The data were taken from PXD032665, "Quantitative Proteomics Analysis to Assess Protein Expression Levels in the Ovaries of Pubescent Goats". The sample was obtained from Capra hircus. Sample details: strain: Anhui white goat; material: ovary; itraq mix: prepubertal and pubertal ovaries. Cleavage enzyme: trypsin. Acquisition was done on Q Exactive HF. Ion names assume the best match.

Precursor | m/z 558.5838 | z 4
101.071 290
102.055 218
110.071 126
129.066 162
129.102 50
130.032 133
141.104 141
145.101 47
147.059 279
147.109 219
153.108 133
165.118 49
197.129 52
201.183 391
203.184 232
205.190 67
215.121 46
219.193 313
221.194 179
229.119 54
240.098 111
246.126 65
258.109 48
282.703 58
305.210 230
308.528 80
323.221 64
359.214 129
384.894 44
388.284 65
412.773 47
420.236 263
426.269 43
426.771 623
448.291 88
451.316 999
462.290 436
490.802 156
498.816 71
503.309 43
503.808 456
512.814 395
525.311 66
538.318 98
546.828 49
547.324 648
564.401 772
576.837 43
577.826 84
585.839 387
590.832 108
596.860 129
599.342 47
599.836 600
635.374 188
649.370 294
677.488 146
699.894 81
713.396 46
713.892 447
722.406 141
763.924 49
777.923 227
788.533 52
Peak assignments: 101.071 (imm(Q)); 102.055 (imm(E)); 229.119 (internal VE); 240.098 (internal EQ-H2O); 258.109 (internal EQ); 282.703 (y2²⁺); 305.210 (whole tag); 420.236 (b1); 426.771 (b2²⁺); 451.316 (y1); 462.290 (b3²⁺); 503.808 (b4-H2O²⁺); 512.814 (b4²⁺); 564.401 (y2); 590.832 (b5-H2O²⁺); 599.836 (b5²⁺); 649.370 (b6²⁺); 677.488 (y3); 713.892 (b7²⁺); 777.923 (b8²⁺)
Hits:
1) [iTRAQ8plex]-DK[iTRAQ8plex]ATC[Propionamide]VEQILK[iTRAQ8plex]: 90%
Elemental formula: C77[13C]21H171N24[15N]3O28S
Share of listed intensity explained: 55%
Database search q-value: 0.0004
Residues the ladder does not order: none